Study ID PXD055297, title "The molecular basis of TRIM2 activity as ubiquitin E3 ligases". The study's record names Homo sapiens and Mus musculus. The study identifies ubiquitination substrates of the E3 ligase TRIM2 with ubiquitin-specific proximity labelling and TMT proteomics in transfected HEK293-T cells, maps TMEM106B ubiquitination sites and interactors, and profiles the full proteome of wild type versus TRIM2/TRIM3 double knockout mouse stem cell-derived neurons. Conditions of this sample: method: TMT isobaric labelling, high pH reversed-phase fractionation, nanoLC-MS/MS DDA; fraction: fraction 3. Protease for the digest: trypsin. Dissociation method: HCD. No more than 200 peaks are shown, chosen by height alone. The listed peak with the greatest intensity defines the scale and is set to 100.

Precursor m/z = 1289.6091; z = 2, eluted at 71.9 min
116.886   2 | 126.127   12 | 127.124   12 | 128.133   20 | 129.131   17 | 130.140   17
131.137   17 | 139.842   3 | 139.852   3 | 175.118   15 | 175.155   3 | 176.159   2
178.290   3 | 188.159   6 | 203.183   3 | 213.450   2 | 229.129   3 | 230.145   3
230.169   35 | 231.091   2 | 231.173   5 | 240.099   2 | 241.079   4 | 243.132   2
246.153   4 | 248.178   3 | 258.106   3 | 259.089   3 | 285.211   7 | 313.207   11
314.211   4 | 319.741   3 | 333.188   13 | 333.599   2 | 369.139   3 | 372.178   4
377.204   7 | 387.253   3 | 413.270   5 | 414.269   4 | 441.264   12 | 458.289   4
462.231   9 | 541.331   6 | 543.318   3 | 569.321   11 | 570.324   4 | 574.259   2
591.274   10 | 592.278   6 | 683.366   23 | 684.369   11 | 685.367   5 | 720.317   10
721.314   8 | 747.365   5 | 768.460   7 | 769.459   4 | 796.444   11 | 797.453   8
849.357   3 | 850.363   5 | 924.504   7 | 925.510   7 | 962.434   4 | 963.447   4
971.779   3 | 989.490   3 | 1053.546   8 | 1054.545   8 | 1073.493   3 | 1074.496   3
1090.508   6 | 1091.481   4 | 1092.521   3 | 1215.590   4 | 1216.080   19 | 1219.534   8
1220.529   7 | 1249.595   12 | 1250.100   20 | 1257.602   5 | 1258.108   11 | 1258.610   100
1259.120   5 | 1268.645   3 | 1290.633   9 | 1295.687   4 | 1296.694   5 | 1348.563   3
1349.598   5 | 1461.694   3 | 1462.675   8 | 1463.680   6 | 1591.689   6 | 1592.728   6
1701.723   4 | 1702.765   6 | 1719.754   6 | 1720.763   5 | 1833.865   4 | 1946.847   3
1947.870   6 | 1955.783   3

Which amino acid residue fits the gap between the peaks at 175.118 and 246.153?
They sit 71.035 apart, and that matches alanine (A) (residue mass 71.037).

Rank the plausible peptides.
[TMT6plex]-M[Oxidation]QQNIQELEEQLEEEESAR 0.99

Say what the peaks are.
tag ion at 230.169 | b4-CH4SO+ at 683.366 | tag reporter at 128.133 | tag reporter at 130.140 | tag reporter at 129.131 | tag reporter at 131.137 | y1+ at 175.118 | y3+ at 333.188 | tag reporter at 127.124 | b2-CH4SO+ at 441.264 | tag reporter at 126.127 | b5-CH4SO+ at 796.444 | precursor-CH4SO++ isotope at 1258.108 | b4-CH4SO+ isotope at 684.369 | b3-CH4SO+ at 569.321 | y5+ at 591.274 | y6+ at 720.317 | y4+ at 462.231 | y6+ isotope at 721.314 | b7-CH4SO+ isotope at 1054.545 | b7-CH4SO+ at 1053.546 | b5-CH4SO+ isotope at 797.453 | y10+ at 1219.534 | b6-CH4SO+ isotope at 925.510 | b1+ at 377.204 | y10+ isotope at 1220.529 | b6-CH4SO+ at 924.504 | y5+ isotope at 592.278 | y9+ at 1090.508 | precursor-CH4SO++ at 1257.602 | b4+ at 747.365 | tag ion isotope at 231.173 | b4-CH4SO+ 2nd isotope at 685.367 | y8+ at 962.434 | y14-NH3+ at 1701.723 | y2+ at 246.153 | b3-CH4SO+ isotope at 570.324 | y12+ at 1461.694 | y2-NH3+ at 229.129 | y18-H2O++ at 1092.521 | y9-NH3+ isotope at 1074.496 | y9-NH3+ at 1073.493 | y7+ at 849.357 | y11+ at 1348.563

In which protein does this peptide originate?
Myosin-9 (MYH9, P35579, Homo sapiens), residues 941 to 959 (other genes whose proteins hold it: 1).